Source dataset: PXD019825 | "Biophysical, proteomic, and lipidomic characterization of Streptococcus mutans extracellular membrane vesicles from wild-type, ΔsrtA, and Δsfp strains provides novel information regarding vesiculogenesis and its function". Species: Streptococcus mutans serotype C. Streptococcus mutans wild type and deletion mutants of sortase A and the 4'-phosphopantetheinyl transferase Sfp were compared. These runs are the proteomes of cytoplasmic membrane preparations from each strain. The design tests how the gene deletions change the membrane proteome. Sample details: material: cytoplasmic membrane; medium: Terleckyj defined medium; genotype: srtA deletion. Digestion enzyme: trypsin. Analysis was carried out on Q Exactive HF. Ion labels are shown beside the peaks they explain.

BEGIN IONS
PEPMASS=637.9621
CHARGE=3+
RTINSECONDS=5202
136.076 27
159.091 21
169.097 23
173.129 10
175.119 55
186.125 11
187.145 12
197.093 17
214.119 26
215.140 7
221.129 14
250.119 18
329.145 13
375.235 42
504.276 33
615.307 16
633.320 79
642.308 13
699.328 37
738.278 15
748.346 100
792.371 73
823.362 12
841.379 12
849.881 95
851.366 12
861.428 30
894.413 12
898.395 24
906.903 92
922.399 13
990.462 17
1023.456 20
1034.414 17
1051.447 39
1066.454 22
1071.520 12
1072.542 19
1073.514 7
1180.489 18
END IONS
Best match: unassigned